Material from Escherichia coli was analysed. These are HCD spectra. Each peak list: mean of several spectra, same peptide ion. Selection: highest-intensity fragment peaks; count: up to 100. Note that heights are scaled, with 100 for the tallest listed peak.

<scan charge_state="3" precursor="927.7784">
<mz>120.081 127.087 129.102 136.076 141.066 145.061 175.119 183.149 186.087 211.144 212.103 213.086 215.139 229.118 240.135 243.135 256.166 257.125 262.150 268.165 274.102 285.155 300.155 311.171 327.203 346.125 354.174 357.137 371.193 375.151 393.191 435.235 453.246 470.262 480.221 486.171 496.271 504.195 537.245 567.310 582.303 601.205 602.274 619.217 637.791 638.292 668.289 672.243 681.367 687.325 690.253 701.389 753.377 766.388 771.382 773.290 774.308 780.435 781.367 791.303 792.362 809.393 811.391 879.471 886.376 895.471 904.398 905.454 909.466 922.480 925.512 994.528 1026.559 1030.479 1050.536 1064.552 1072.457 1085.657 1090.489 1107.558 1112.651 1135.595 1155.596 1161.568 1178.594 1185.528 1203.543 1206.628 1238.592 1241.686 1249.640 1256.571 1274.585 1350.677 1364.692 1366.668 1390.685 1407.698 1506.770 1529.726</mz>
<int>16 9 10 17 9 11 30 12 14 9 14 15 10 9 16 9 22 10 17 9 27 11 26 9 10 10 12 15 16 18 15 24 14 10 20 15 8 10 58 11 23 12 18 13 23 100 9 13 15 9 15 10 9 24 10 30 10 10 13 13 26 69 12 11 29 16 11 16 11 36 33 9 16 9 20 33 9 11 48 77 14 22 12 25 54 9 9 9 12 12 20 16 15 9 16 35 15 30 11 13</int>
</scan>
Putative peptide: SGETEDATIAD[+43.9898]LAVGTAAGQIKTGSMSR (prob. 0.99)
Modifications: carboxylation on D11; Theoretical neutral mass: 2780.3134 Da; Share of listed intensity explained: 32%; Protein: Enolase (eno, P0A6P9); Protein's organism: Escherichia coli
Explained peaks: 175.119 -> y(1); 262.150 -> y(2); 393.191 -> y(3); 480.221 -> y(4); 537.245 -> y(5); 638.292 -> y(6); 766.388 -> y(7); 879.471 -> y(8); 1064.552 -> y(10); 1135.595 -> y(11); 1206.628 -> y(12); 1364.692 -> y(14); 145.061 -> b(2); 274.102 -> b(3); 375.151 -> b(4); 504.195 -> b(5); 619.217 -> b(6); 690.253 -> b(7); 791.303 -> b(8); 904.398 -> b(9); 357.137 -> b(4)-18; 601.205 -> b(6)-18; 672.243 -> b(7)-18; 773.290 -> b(8)-18; 886.376 -> b(9)-18; 257.125 -> int. AGQ; 346.125 -> int. TED